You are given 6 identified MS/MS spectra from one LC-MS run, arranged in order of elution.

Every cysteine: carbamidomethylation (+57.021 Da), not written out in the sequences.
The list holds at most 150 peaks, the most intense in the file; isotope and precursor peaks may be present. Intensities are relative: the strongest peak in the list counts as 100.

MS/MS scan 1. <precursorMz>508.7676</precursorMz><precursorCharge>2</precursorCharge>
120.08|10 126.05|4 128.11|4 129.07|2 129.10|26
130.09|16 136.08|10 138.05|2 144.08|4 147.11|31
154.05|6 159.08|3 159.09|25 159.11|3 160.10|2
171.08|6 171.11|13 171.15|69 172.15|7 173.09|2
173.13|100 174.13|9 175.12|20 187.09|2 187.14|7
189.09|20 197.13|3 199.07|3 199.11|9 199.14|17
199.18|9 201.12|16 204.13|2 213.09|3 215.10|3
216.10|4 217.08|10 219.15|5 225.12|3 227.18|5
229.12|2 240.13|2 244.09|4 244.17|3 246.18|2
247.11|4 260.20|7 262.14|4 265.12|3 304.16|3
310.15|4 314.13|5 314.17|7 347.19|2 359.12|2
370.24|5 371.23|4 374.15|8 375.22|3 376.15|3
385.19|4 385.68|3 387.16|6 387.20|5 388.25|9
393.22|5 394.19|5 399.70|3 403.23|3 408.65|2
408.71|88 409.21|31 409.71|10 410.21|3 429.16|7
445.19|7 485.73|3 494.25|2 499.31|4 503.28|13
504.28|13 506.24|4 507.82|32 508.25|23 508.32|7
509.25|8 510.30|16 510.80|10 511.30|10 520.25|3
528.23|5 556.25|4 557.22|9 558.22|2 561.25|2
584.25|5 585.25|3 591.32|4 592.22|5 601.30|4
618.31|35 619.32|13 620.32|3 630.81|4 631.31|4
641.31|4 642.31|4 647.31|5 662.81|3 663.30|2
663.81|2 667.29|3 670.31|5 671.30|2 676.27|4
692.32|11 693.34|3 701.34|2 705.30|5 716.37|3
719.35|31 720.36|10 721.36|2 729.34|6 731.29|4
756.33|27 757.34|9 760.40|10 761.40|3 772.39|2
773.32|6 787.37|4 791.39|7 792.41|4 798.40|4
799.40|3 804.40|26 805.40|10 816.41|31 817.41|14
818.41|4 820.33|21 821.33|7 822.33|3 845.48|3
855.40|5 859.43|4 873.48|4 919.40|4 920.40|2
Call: SIPTDN(deam)QIK
ID confidence: 99%
Formula: C43H73N11O17
Bonds covered: 7 of 8
Organism: Homo sapiens
Stretches of unproven order: S1-I2
Assignments: 147.11 [y1 +K]; 260.20 [y2 +I]; 388.25 [y3 +Q]; 503.28 [y4 +N(deam)]; 618.31 [y5 +D]; 719.35 [y6 +T]; 816.41 [y7 +P]; 408.71 [y7^2]; 201.12 [b2 +SI]; 129.10 [y1-H2O]; 130.09 [y1-NH3]; 370.24 [y3-H2O]; 371.23 [y3-NH3]; 701.34 [y6-H2O]; 798.40 [y7-H2O]; 399.70 [y7-H2O^2]; 173.13 [a2]; 314.13 [int(PTD)]; 359.12 [int(DN(deam)Q)]; 429.16 [int(PTDN(deam))]; 557.22 [int(PTDN(deam)Q)]; 174.13 [a2 13C]; 409.21 [y7^2 13C]; 409.71 [y7^2 13C2]; 410.21 [y7^2 13C3]; 558.22 [int(PTDN(deam)Q) 13C]; 619.32 [y5 13C]; 620.32 [y5 13C2]; 720.36 [y6 13C]; 721.36 [y6 13C2]; 799.40 [y7-H2O 13C]; 817.41 [y7 13C]; 818.41 [y7 13C2]

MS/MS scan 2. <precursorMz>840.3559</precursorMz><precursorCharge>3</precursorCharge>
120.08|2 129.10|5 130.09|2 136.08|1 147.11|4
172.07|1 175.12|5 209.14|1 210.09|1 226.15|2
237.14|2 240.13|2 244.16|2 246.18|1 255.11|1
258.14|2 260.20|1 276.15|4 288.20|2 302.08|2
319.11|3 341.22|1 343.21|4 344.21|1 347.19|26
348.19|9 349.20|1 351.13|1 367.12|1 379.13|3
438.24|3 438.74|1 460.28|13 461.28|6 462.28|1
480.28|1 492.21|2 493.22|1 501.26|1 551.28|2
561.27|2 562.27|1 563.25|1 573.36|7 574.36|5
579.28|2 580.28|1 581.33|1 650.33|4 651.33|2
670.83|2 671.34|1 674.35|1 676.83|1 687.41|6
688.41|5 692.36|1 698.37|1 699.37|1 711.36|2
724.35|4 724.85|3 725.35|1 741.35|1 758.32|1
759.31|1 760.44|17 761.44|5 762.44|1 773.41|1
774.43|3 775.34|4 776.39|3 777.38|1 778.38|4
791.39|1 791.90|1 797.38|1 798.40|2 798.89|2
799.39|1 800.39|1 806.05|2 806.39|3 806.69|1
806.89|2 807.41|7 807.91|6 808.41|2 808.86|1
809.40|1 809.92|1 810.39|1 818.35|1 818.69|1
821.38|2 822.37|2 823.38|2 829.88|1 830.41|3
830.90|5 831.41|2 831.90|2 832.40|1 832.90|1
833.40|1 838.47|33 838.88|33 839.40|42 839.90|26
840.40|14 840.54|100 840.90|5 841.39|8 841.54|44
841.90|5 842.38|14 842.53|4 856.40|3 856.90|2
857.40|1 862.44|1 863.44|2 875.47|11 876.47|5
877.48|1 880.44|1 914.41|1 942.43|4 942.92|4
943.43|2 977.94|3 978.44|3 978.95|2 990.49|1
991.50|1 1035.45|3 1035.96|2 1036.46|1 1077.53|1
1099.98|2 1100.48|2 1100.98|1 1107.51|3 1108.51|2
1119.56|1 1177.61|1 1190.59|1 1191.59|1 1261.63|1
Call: NGM(ox)EDAGDTEEFQSDPKPSQYR picked at isotope +2
ID confidence: 98%
Formula: C103H153N29O43S
Bonds covered: 13 of 21
Organism: Homo sapiens
Stretches of unproven order: N1-G2, G7-D8, T9-E10, F12-Q13, P16-K17, P18-Y21
Assignments: 175.12 [y1 +R]; 650.33 [y5]; 875.47 [y7 +PK]; 438.24 [y7^2]; 990.49 [y8 +D]; 1077.53 [y9 +S]; 676.83 [y11^2 +FQ]; 741.35 [y12^2 +E]; 856.40 [y14^2 +TE]; 942.43 [y16^2 +GD]; 977.94 [y17^2 +A]; 1035.45 [y18^2 +D]; 1099.98 [y19^2 +E]; 172.07 [b2 +NG]; 319.11 [b3 +M(ox)]; 255.11 [b3-CH4SO]; 302.08 [b3-NH3]; 818.35 [p-CH4SO^3]; 120.08 [immonium F]; 136.08 [immonium Y]; 438.74 [y7^2 13C]; 651.33 [y5 13C]; 818.69 [p-CH4SO^3 13C]; 856.90 [y14^2 13C]; 857.40 [y14^2 13C2]; 876.47 [y7 13C]; 877.48 [y7 13C2]; 942.92 [y16^2 13C]; 943.43 [y16^2 13C2]; 978.44 [y17^2 13C]; 978.95 [y17^2 13C2]; 991.50 [y8 13C]; 1035.96 [y18^2 13C]; 1036.46 [y18^2 13C2]; 1100.48 [y19^2 13C]; 1100.98 [y19^2 13C2]

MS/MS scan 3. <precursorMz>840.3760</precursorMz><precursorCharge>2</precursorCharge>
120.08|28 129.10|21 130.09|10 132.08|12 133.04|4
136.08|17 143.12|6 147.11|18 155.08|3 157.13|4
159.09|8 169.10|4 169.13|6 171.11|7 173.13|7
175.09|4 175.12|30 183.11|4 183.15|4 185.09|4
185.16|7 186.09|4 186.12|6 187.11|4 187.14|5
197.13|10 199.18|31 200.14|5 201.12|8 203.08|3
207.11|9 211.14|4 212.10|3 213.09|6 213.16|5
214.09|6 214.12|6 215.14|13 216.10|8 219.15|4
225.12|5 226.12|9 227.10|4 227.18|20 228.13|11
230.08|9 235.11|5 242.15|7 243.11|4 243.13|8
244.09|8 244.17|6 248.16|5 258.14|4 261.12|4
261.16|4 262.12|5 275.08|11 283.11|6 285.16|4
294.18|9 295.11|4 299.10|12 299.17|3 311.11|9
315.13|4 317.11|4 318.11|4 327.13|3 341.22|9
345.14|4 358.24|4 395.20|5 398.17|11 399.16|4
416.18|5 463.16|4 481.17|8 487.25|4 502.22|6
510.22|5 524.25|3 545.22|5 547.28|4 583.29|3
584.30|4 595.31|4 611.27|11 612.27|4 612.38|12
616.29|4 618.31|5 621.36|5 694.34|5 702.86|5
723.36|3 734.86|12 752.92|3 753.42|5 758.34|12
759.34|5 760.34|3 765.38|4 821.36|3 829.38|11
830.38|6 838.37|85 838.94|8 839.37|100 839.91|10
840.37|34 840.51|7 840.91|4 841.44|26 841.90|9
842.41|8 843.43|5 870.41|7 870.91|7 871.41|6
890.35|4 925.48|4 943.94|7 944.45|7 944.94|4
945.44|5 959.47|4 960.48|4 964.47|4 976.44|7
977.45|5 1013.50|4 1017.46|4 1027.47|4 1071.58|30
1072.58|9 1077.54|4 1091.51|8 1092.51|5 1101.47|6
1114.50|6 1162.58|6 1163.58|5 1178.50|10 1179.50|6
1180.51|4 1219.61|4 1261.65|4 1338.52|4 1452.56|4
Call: LLNCSDFAFTDM(ox)TK picked at isotope +1
ID confidence: 98%
Formula: C72H111N17O25S2
Bonds covered: 11 of 13
Organism: Homo sapiens
Stretches of unproven order: S5-D6
Assignments: 147.11 [y1 +K]; 248.16 [y2 +T]; 395.20 [y3 +M(ox)]; 510.22 [y4 +D]; 611.27 [y5 +T]; 758.34 [y6 +F]; 829.38 [y7 +A]; 976.44 [y8 +F]; 1178.50 [y10 +SD]; 1338.52 [y11 +C]; 227.18 [b2 +LL]; 341.22 [b3 +N]; 129.10 [y1-H2O]; 130.09 [y1-NH3]; 694.34 [y6-CH4SO]; 765.38 [y7-CH4SO]; 1027.47 [y9-CH4SO]; 1114.50 [y10-CH4SO]; 199.18 [a2]; 120.08 [immonium F]; 133.04 [immonium C(cam)]; 612.27 [y5 13C]; 759.34 [y6 13C]; 760.34 [y6 13C2]; 830.38 [y7 13C]; 977.45 [y8 13C]; 1179.50 [y10 13C]; 1180.51 [y10 13C2]

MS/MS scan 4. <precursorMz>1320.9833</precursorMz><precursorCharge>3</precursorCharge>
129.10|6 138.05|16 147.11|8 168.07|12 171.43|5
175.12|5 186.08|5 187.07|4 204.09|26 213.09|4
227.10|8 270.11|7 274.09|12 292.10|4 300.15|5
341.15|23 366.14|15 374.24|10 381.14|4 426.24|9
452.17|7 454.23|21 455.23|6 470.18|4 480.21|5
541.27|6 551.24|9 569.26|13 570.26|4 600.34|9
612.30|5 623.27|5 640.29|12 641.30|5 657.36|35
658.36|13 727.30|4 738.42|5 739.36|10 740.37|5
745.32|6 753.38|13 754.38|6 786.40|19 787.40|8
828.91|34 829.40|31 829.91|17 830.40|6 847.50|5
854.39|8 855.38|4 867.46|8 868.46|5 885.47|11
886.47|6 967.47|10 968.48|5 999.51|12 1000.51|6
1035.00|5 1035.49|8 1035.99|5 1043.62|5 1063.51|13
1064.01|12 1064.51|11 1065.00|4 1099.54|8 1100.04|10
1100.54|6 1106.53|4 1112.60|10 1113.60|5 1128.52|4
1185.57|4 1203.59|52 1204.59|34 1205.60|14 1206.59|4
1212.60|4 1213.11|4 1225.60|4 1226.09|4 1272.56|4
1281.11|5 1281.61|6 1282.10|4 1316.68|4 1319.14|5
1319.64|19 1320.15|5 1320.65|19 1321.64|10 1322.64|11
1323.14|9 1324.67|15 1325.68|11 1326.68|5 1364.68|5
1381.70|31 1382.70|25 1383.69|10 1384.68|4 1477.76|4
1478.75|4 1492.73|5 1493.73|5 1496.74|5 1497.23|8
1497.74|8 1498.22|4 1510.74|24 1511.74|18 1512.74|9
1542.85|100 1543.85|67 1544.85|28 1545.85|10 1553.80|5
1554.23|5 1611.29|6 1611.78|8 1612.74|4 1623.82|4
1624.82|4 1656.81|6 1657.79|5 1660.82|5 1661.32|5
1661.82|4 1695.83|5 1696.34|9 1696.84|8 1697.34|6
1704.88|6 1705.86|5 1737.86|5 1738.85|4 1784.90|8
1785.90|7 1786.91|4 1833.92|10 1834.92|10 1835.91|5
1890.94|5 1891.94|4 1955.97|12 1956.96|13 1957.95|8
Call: AEGPDVAVDLPKGDINIEGPSM(ox)NIEGPDLNVEGPEGGLK picked at isotope +2
ID confidence: 98%
Formula: C169H272N44O63S
Bonds covered: 23 of 38
Organism: Homo sapiens
Stretches of unproven order: A1-V6, P11-D14, N16-I17, P20-M22, P27-D28, P34-E35, G36-L38
Assignments: 147.11 [y1 +K]; 374.24 [y4 +GGL]; 600.34 [y6 +PE]; 657.36 [y7 +G]; 786.40 [y8 +E]; 885.47 [y9 +V]; 999.51 [y10 +N]; 1112.60 [y11 +L]; 1324.67 [y13 +PD]; 1381.70 [y14 +G]; 1510.74 [y15 +E]; 1623.82 [y16 +I]; 1737.86 [y17 +N]; 1035.00 [y20^2 +PSM(ox)]; 1063.51 [y21^2 +G]; 1496.74 [y29^2]; 1695.83 [y33^2]; 569.26 [b6]; 640.29 [b7 +A]; 739.36 [b8 +V]; 854.39 [b9 +D]; 967.47 [b10 +L]; 1364.68 [b14]; 1477.76 [b15 +I]; 1704.88 [b17 +NI]; 1833.92 [b18 +E]; 1890.94 [b19 +G]; 129.10 [y1-H2O]; 867.46 [y9-H2O]; 1492.73 [y15-H2O]; 551.24 [b6-H2O]; 1281.11 [b25-NH3^2]; 612.30 [a7]; 270.11 [int(GPD)]; 300.15 [int(IEG)]; 341.15 [int(GPEG)]; 454.23 [int(PEGGL)]; 455.23 [int(PEGGL) 13C]; 570.26 [b6 13C]; 641.30 [b7 13C]; 658.36 [y7 13C]; 740.37 [b8 13C]; 787.40 [y8 13C]; 855.38 [b9 13C]; 868.46 [y9-H2O 13C]; 886.47 [y9 13C]; 968.48 [b10 13C]; 1000.51 [y10 13C]; 1035.49 [y20^2 13C]; 1035.99 [y20^2 13C2]; 1064.01 [y21^2 13C]; 1064.51 [y21^2 13C2]; 1065.00 [y21^2 13C3]; 1113.60 [y11 13C]; 1281.61 [b25-NH3^2 13C]; 1325.68 [y13 13C]; 1326.68 [y13 13C2]; 1382.70 [y14 13C]; 1383.69 [y14 13C2]; 1478.75 [b15 13C]; 1493.73 [y15-H2O 13C]; 1497.23 [y29^2 13C]; 1497.74 [y29^2 13C2]; 1511.74 [y15 13C]; 1512.74 [y15 13C2]; 1624.82 [y16 13C]; 1696.34 [y33^2 13C]; 1696.84 [y33^2 13C2]; 1697.34 [y33^2 13C3]; 1834.92 [b18 13C]; 1835.91 [b18 13C2]; 1891.94 [b19 13C]

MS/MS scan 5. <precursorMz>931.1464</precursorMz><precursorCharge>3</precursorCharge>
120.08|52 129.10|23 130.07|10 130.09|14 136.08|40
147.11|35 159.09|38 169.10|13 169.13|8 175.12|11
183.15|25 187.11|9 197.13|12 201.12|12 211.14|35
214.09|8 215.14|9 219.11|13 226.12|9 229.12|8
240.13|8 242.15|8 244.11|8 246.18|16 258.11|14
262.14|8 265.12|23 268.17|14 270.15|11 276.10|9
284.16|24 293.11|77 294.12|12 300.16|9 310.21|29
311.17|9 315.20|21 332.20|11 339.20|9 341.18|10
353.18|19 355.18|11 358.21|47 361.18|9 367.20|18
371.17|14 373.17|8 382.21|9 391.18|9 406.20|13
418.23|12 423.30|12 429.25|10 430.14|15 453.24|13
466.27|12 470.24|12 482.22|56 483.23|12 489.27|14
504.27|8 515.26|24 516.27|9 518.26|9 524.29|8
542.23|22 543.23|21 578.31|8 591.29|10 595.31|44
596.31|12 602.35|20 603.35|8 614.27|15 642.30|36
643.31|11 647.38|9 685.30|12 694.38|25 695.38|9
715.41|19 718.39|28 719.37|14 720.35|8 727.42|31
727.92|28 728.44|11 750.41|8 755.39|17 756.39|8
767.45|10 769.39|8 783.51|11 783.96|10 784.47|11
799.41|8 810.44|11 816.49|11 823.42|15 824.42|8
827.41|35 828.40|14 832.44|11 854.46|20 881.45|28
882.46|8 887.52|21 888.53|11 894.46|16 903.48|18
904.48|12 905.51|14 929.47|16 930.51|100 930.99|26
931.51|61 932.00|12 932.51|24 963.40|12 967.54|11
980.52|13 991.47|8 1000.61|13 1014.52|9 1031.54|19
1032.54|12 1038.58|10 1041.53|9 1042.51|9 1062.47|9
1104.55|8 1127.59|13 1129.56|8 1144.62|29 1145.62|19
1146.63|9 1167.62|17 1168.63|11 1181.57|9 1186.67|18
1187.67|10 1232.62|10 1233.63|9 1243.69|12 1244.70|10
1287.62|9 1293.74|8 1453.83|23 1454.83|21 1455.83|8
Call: CPLVGSNVPWAFM(ox)QGEIATILAGDVK picked at isotope +2
ID confidence: 98%
Formula: C125H197N31O37S2
Bonds covered: 14 of 25
Stretches of unproven order: C1-L3, G5-N7, P9-A11, F12-Q14, G15-E16, T19-I20, G23-D24
Assignments: 147.11 [y1 +K]; 246.18 [y2 +V]; 418.23 [y4 +GD]; 489.27 [y5 +A]; 602.35 [y6 +L]; 816.49 [y8 +TI]; 887.52 [y9 +A]; 1000.61 [y10 +I]; 1186.67 [y12 +GE]; 1031.54 [y19^2]; 371.17 [b3 +CPL]; 470.24 [b4 +V]; 827.41 [b8]; 1181.57 [b11 +PWA]; 129.10 [y1-H2O]; 130.09 [y1-NH3]; 799.41 [a8]; 120.08 [immonium F]; 159.09 [immonium W]; 888.53 [y9 13C]; 1187.67 [y12 13C]

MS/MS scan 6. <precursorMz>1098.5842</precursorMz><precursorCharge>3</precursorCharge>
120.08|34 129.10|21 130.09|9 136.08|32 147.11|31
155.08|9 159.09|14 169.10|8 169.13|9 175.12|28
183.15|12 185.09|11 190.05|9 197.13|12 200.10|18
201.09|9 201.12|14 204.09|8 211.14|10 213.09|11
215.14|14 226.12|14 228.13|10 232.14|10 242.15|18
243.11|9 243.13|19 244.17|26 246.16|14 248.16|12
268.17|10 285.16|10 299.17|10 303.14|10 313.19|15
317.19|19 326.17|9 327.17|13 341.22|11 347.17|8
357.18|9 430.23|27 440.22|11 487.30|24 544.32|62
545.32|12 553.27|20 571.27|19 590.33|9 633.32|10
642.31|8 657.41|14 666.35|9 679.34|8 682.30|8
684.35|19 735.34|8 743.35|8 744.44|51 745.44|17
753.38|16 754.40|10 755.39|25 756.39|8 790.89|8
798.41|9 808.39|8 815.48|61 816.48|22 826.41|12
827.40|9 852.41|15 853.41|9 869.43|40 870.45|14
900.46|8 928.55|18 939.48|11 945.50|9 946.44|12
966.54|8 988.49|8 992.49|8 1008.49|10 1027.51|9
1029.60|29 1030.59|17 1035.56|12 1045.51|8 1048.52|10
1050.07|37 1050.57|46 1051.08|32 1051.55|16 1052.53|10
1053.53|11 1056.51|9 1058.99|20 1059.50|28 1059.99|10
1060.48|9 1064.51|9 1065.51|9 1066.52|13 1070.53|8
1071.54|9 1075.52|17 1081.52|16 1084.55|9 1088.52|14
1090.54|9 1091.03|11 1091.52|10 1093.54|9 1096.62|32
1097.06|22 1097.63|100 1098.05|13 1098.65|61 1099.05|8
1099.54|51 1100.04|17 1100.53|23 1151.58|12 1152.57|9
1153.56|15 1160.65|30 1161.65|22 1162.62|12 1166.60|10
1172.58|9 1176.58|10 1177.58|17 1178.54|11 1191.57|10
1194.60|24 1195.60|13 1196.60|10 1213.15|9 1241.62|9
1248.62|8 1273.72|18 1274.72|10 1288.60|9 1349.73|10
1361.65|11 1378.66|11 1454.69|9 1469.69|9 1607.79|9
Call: IEEAQLANPDIPLGPAENFLMTLASIGGLAAR picked at isotope +1
ID confidence: 95%
Formula: C146H238N38O46S
Bonds covered: 19 of 31
Organism: Homo sapiens
Stretches of unproven order: I1-E2, E3-Q5, P9-D10, P12-F19, G28-L29
Assignments: 175.12 [y1 +R]; 246.16 [y2 +A]; 317.19 [y3 +A]; 487.30 [y5 +GL]; 544.32 [y6 +G]; 657.41 [y7 +I]; 744.44 [y8 +S]; 815.48 [y9 +A]; 928.55 [y10 +L]; 1029.60 [y11 +T]; 1160.65 [y12 +M]; 1273.72 [y13 +L]; 1050.07 [y21^2]; 243.13 [b2 +IE]; 571.27 [b5 +EAQ]; 684.35 [b6 +L]; 755.39 [b7 +A]; 869.43 [b8 +N]; 1081.52 [b10 +PD]; 1194.60 [b11 +I]; 553.27 [b5-H2O]; 666.35 [b6-H2O]; 852.41 [b8-NH3]; 1064.51 [b10-NH3]; 1176.58 [b11-H2O]; 1177.58 [b11-NH3]; 215.14 [a2]; 1166.60 [a11]; 155.08 [int(GP)]; 169.10 [int(PA)]; 183.15 [int(IP-CO)]; 185.09 [int(PD-CO)]; 200.10 [int(AQ)]; 201.09 [int(EA)]; 201.12 [int(SI)]; 211.14 [int(IP)]; 213.09 [int(PD)]; 226.12 [int(GPA)]; 228.13 [int(IGG)]; 242.15 [int(QL)]; 268.17 [int(PLG)]; 299.17 [int(LAN)]; 313.19 [int(AQL)]; 326.17 [int(PDI)]; 341.22 [int(IGGL)]; 440.22 [int(NPDI)]; 120.08 [immonium F]; 545.32 [y6 13C]; 756.39 [b7 13C]; 816.48 [y9 13C]; 853.41 [b8-NH3 13C]; 1050.57 [y21^2 13C]; 1065.51 [b10-NH3 13C]; 1161.65 [y12 13C]; 1195.60 [b11 13C]; 1196.60 [b11 13C2]; 1274.72 [y13 13C]

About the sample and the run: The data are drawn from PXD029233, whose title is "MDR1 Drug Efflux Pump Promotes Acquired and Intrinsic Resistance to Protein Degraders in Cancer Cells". Organism: Homo sapiens. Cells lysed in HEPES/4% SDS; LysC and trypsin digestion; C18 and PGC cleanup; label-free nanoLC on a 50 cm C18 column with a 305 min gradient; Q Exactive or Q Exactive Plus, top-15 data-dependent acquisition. Sample conditions: strain: SUM159; material: cancer cells; resistance: MZ1-resistant; extract: total proteome. Digestion of the proteins employed trypsin. These are HCD spectra.